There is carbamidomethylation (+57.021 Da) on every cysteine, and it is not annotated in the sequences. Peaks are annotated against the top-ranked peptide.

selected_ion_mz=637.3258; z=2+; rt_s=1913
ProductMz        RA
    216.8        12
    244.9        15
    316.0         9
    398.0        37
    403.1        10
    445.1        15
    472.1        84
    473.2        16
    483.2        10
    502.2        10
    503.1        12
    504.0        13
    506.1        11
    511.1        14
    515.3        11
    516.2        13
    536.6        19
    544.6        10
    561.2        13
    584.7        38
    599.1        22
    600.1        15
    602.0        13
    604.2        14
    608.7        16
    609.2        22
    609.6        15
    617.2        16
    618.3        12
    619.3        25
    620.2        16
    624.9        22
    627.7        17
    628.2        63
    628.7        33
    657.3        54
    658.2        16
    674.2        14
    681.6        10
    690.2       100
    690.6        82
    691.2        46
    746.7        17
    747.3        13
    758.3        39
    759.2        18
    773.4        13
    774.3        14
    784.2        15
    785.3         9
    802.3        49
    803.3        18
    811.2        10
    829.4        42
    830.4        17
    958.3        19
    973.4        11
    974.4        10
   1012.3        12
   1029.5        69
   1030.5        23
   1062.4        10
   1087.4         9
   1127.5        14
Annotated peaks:
y4 472.1
y6 657.3
y7 758.3
y8 829.4
y9 958.3
y10 1029.5
y10^2 515.3
b3 316.0
b4 445.1
b5 516.2
b6 617.2
b7 674.2
b8 802.3
b11 1127.5
b6-18 599.1
b8-18 784.2
a8 774.3
prec-18^2 628.2
y4 13C 473.2
y6 13C 658.2
y7 13C 759.2
b8 13C 803.3
y8 13C 830.4
y10 13C 1030.5
Possible peptides:
1) IMAEATGQPLDK - 0.99
Mods: none | Monoisotopic mass: 1272.6384 Da | Mass error: -1.1 ppm | Backbone bonds with an ion: 8 of 11 | Residues whose order the peaks leave open: I1-M2, P9-D11

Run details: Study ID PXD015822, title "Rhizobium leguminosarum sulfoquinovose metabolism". Sample from Rhizobium cf. leguminosarum. Recorded for this sample: material: whole cell lysate; treatment: sulfoquinovose. Cleaved with trypsin. Peptides were fragmented with CID and the spectra were recorded on LTQ Orbitrap Elite. Fragment tolerance: 0.5 m/z.